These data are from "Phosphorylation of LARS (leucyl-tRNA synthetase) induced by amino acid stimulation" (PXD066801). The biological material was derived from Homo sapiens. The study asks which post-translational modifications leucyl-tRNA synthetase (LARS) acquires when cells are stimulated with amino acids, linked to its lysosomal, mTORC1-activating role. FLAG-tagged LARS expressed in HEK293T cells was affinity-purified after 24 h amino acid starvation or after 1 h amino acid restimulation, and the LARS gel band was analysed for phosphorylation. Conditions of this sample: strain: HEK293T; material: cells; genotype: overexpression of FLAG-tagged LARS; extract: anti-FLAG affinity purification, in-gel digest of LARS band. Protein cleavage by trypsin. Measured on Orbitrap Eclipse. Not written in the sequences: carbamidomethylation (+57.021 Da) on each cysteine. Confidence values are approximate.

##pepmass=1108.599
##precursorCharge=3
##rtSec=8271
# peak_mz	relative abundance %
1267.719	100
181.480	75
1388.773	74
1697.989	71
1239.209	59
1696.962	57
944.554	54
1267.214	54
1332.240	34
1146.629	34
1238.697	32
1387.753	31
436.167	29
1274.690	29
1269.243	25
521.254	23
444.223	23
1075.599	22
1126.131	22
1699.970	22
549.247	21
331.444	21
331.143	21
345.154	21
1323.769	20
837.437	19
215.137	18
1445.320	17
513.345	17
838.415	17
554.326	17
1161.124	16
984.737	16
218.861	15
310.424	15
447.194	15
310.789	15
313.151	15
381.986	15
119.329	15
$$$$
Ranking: {"AFGCILEGPEPSQLKPLVIQAMPTLIELMK": "90%"}
Mods: only the fixed ones; Elemental formula: C151H251N35O42S3; Calculated mass: 3322.7743 Da; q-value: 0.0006; Source protein: Importin subunit beta-1 (KPNB1, Q14974); Species: Homo sapiens; Cleavage: one end was not made by the enzyme; Order taken from the database: A1-C4, L6-E7, P9-K15, P16-V18, P23-K30
Ions assigned: {"944.554": "y8", "1075.599": "y9 +M", "1146.629": "y10 +A", "1274.690": "y11 +Q", "1387.753": "y12 +I", "1696.962": "y15 +PLV", "1238.697": "y22^2+", "1267.214": "y23^2+ +G", "436.167": "b4", "549.247": "b5 +I", "521.254": "a5", "313.151": "internal-PSQ", "331.143": "internal-GCI", "1239.209": "y22^2+ 13C", "1267.719": "y23^2+ 13C"}